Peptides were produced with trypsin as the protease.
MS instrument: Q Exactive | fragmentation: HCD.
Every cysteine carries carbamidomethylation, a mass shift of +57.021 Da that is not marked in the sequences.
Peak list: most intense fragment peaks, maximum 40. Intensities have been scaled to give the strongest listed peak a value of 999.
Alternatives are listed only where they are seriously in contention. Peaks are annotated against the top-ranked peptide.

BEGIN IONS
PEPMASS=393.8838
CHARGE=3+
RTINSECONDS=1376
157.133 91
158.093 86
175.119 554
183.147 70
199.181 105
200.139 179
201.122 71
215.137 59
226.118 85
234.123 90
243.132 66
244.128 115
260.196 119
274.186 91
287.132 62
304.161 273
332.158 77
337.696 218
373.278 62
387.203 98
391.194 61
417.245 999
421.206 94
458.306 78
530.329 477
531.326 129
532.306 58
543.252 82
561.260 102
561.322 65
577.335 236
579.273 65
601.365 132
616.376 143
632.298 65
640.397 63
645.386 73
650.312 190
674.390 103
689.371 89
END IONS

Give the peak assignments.
- 175.119: y1 +R
- 304.161: y2 +E
- 417.245: y3 +L
- 530.329: y4 +I
- 601.365: y5 +A
- 244.128: b2 +KD
- 391.194: b3 +F
- 579.273: b5 +ST
- 650.312: b6 +A
- 158.093: y1-17
- 287.132: y2-17
- 226.118: b2-18
- 561.260: b5-18
- 632.298: b6-18
- 215.137: internal-LE-28
- 243.132: internal-LE

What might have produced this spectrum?
KDFSTAILER
Assignment confidence: almost certain, 99%

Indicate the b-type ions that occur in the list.
b2, b3, b5 and b6.

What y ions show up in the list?
y1, y2, y3, y4 and y5.

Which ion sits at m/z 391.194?
m/z 391.194 is labelled b3, which refers to the first 3 residues (KDF), charge 1+.

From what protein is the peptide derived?
Cell division cycle protein 48 homolog (LOC104214220, A0A1U7V6Z3, Nicotiana sylvestris), residues 16 to 25 (shared; other genes: 6).